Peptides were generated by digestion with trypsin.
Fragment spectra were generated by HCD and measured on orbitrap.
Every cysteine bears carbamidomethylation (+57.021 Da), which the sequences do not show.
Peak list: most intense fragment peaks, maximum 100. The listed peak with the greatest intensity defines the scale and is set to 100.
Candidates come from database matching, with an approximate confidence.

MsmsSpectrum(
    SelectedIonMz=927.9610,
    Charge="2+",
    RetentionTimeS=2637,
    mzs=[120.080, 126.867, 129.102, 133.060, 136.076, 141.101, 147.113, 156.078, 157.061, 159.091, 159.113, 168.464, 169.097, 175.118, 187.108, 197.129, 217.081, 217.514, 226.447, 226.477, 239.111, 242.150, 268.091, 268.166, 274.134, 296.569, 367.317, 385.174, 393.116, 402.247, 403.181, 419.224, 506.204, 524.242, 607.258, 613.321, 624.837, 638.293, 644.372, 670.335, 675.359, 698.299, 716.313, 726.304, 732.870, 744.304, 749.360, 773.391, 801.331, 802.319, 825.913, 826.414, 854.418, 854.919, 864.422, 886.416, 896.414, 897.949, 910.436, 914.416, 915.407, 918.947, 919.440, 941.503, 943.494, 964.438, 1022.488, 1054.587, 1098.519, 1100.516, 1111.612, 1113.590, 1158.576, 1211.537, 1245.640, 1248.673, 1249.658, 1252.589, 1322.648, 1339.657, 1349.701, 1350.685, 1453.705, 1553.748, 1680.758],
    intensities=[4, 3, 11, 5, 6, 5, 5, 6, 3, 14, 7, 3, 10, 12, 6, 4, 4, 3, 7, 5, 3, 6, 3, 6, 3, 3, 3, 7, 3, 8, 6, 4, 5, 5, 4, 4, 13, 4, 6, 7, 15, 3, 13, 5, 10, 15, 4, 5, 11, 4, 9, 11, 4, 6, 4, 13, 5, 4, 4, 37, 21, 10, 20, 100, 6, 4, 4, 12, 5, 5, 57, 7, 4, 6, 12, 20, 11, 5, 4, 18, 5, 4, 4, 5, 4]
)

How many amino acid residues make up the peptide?
The peptide is 16 residues long.

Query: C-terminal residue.
Arginine, R.

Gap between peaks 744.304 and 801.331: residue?
Delta = 57.027; match: glycine (G) (residue mass 57.021).

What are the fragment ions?
m/z 175.118: y1
m/z 402.247: y3
m/z 644.372: y5
m/z 941.503: y8
m/z 1054.587: y9
m/z 1111.612: y10
m/z 1248.673: y11
m/z 624.837: y11++
m/z 1349.701: y12
m/z 675.359: y12++
m/z 732.870: y13++
m/z 825.913: y14++
m/z 854.418: y15++
m/z 506.204: b4
m/z 607.258: b5
m/z 744.304: b6
m/z 801.331: b7
m/z 914.416: b8
m/z 1211.537: b11
m/z 726.304: b6-H2O
m/z 896.414: b8-H2O
m/z 716.313: a6
m/z 886.416: a8
m/z 918.947: p-H2O++
m/z 919.440: p-NH3++
m/z 141.101: internal PA-CO
m/z 169.097: internal PA
m/z 217.081: internal DT
m/z 239.111: internal TH
m/z 268.166: internal GLP
m/z 120.080: Imm-F
m/z 159.091: Imm-W
m/z 826.414: y14++ isotope
m/z 854.919: y15++ isotope

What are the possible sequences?
1) FGWDTHGLPAELEVQR (near certain)